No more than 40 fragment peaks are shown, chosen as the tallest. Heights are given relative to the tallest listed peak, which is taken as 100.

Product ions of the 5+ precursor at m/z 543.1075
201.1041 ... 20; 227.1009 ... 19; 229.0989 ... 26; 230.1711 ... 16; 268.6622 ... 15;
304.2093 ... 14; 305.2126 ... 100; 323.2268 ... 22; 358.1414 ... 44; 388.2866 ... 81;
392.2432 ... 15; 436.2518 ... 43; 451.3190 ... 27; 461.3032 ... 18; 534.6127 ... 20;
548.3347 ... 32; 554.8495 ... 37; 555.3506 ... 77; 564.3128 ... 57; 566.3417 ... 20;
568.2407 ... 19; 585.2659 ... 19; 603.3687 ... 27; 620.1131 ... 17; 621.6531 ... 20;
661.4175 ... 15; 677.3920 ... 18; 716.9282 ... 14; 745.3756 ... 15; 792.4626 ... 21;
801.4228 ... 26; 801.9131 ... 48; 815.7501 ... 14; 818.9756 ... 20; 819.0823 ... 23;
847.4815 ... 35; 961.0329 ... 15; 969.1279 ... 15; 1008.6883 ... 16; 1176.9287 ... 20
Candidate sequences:
1. [TMTpro]-MQLK[TMTpro]PMEINPEMLN[Ammonia-loss]K[TMTpro], 0.75
2. another sequence or form, 0.25
Ions assigned: 305.2126: cleaved tag | 358.1414: int(PME) | 436.2518: b1 | 451.3190: y1 | 548.3347: y2 | 555.3506: b4²⁺ | 564.3128: b2 | 568.2407: int(PEMLN[Ammonia-loss]) | 585.2659: int(PMEIN) | 661.4175: y3 | 677.3920: b3 | 792.4626: y4 | 801.9131: y11²⁺ | 847.4815: b9²⁺

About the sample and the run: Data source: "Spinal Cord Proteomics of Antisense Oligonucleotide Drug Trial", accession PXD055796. The biological material was derived from Homo sapiens. Recorded for this sample: run type: fraction series; material: spinal cord tissue; extract: high-pH reversed-phase peptide fraction; fraction: 25. The digest was prepared with trypsin. How were the spectra acquired? On Orbitrap Astral, using HCD.